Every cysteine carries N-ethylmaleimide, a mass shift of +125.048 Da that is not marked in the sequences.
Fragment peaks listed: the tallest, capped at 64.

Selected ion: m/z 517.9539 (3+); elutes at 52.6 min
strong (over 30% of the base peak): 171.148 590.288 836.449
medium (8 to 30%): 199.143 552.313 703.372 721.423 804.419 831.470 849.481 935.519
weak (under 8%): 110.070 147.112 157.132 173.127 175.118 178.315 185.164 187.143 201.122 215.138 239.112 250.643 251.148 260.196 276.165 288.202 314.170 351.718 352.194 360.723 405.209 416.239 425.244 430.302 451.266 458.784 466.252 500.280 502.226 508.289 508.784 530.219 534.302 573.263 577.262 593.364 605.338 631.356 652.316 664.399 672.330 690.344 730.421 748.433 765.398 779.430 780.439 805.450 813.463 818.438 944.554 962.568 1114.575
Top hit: SLLHTPVTLANETR
Chance of being right: 0.99
Formula: C67H114N20O22
Precursor error: -1.1 ppm
Intensity explained: 33%
Backbone bonds with an ion: 9 of 13
Specificity: one end was not made by the enzyme
Residues whose order the peaks leave open: S1-L2, L3-H4, P6-V7, A10-N11
Explained peaks:
* 175.118 = y1
* 276.165 = y2
* 405.209 = y3
* 590.288 = y5
* 703.372 = y6
* 352.194 = y6²⁺
* 804.419 = y7
* 201.122 = b2
* 451.266 = b4
* 552.313 = b5
* 748.433 = b7
* 849.481 = b8
* 425.244 = b8²⁺
* 962.568 = b9
* 502.226 = y4-NH3
* 573.263 = y5-NH3
* 534.302 = b5-H2O
* 631.356 = b6-H2O
* 730.421 = b7-H2O
* 831.470 = b8-H2O
* 416.239 = b8-H2O²⁺
* 944.554 = b9-H2O
* 173.127 = a2
* 110.070 = imm. H

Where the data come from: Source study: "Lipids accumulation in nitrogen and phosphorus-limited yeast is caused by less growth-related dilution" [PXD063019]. The study's record names Yarrowia lipolytica and Rhodotorula toruloides. Conditions of this sample: strain: IFO0880; material: cells; method: label-free data-dependent acquisition, Orbitrap Fusion Lumos. The digesting enzyme was trypsin. Fragmented using HCD.